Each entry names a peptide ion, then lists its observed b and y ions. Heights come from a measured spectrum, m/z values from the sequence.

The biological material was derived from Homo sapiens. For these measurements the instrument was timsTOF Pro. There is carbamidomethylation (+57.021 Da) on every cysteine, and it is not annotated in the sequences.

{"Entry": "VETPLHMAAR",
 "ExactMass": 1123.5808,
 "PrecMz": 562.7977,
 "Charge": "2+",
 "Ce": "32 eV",
 "Mz": [229.1183,317.1932,448.2337,585.2926,677.3617,698.3766,795.4294,808.4022,896.4771,1025.5197],
 "int": [112,207,222,704,165,145,1000,215,74,143],
 "ann": ["b(2)","y(3)","y(4)","y(5)","b(6)","y(6)","y(7)","b(7)","y(8)","y(9)"]}

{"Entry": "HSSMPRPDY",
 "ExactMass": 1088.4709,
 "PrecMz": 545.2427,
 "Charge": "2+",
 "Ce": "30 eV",
 "Mz": [394.1609,443.1707,647.3148,778.3552,865.3873,908.4043,952.4193],
 "int": [529,412,445,504,891,1000,924],
 "ann": ["y(3)","b(4)","y(5)","y(6)","y(7)","b(8)","y(8)"]}

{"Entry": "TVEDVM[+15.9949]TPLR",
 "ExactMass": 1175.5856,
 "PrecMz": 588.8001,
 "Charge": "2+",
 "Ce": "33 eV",
 "Mz": [201.1234,385.2558,544.2613,633.3389,691.2967,732.4073,792.3444,976.4768,1075.5452],
 "int": [1000,543,506,729,864,716,605,463,191],
 "ann": ["b(2)","y(3)","b(5)","y(5)","b(6)","y(6)","b(7)","y(8)","y(9)"]}

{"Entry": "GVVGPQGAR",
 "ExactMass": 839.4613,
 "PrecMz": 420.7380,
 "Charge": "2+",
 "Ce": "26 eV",
 "Mz": [303.1775,313.1870,431.2361,528.2889,585.3104,666.3569,684.3787],
 "int": [57,44,143,53,1000,32,364],
 "ann": ["y(3)","b(4)","y(4)","y(5)","y(6)","b(8)","y(7)"]}

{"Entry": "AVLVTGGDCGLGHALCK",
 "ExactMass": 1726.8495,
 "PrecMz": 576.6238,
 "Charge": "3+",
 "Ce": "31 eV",
 "Mz": [284.1969,307.1435,420.2275,565.7577,594.2684,622.7792,628.3235,673.3030,685.3450,711.3639,798.4291,855.4506,1015.4812,1187.5295,1345.5988],
 "int": [307,231,295,167,1000,473,443,534,379,216,235,333,125,87,91],
 "ann": ["b(3)","y(2)","y(3)","y(10)++","y(11)++","y(12)++","y(5)","y(13)++","y(6)","b(15)++","y(7)","y(8)","y(9)","y(11)","y(13)"]}

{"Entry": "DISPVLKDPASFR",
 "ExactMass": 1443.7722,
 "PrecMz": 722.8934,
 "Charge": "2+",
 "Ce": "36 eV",
 "Mz": [409.2194,413.2031,512.2715,577.3093,625.3555,692.3362,820.4312,868.4775,933.5153,1032.5836,1129.6365,1216.6685],
 "int": [201,371,146,1000,135,327,250,195,217,121,77,195],
 "ann": ["y(3)","b(4)","b(5)","y(5)","b(6)","y(6)","y(7)","b(8)","y(8)","y(9)","y(10)","y(11)"]}

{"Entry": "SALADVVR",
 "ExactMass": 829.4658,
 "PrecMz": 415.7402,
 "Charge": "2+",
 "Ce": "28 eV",
 "Mz": [373.2558,488.2827,559.3198,672.4039,743.4410],
 "int": [260,502,1000,579,323],
 "ann": ["y(3)","y(4)","y(5)","y(6)","y(7)"]}

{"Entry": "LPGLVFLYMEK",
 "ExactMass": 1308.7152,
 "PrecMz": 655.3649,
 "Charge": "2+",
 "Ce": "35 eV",
 "Mz": [211.1441,268.1656,276.1554,381.2496,407.1959,480.3181,570.2592,627.3865,683.3433,740.4705,830.4117,903.5339,929.4801,1034.5743,1042.5642,1099.5856,1163.6169,1196.6384],
 "int": [191,262,255,194,369,274,503,423,269,126,1000,159,449,135,177,252,91,145],
 "ann": ["b(2)","b(3)","y(2)","b(4)","y(3)","b(5)","y(4)","b(6)","y(5)","b(7)","y(6)","b(8)","y(7)","b(9)","y(8)","y(9)","b(10)","y(10)"]}

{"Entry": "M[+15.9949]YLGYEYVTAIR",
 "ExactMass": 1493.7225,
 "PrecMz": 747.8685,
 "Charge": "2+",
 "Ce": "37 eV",
 "Mz": [311.1060,359.2401,424.1901,460.2878,481.2115,559.3562,644.2748,722.4196,773.3174,851.4622,1014.5255,1035.4492,1071.5470,1136.4968,1184.6310,1347.6943],
 "int": [330,115,399,299,212,267,112,447,116,407,230,103,1000,26,321,112],
 "ann": ["b(2)","y(3)","b(3)","y(4)","b(4)","y(5)","b(5)","y(6)","b(6)","y(7)","y(8)","b(8)","y(9)","b(9)","y(10)","y(11)"]}

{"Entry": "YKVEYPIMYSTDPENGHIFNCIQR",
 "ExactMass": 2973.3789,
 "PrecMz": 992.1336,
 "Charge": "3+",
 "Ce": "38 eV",
 "Mz": [292.1656,303.1775,520.2766,683.3399,694.3304,742.8568,837.4036,893.4767,894.4101,950.4877,975.9418,1024.5172,1098.0040,1146.5304,1187.5806,1274.6125,1342.1176,1484.7063,1599.7333],
 "int": [523,576,152,517,960,589,417,311,537,404,424,934,397,556,477,510,1000,450,497],
 "ann": ["b(2)","y(2)","b(4)","b(5)","y(11)++","y(12)++","y(6)","b(7)","y(15)++","y(7)","y(16)++","b(8)","y(18)++","y(19)++","b(9)","b(10)","y(22)++","y(12)","y(13)"]}

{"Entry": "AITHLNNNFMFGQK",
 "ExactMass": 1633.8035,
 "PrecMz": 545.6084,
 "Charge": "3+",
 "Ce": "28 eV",
 "Mz": [240.1343,275.1714,305.6545,332.1928,379.1887,423.2350,439.7276,479.2613,493.2317,513.2618,536.3191,578.7820,610.3018,650.3621,652.3162,675.3246,725.8484,757.3702,764.4050,782.3904,871.4131,878.4479,985.4560,1025.5164,1099.4989,1212.5830],
 "int": [225,201,120,293,149,199,123,1000,221,176,243,185,846,159,112,140,493,361,730,143,159,319,129,246,132,143],
 "ann": ["y(4)++","y(2)","y(5)++","y(3)","y(6)++","b(4)","b(8)++","y(4)","y(8)++","b(9)++","b(5)","b(10)++","y(5)","b(6)","b(11)++","y(11)++","y(12)++","y(6)","b(7)","y(13)++","y(7)","b(8)","y(8)","b(9)","y(9)","y(10)"]}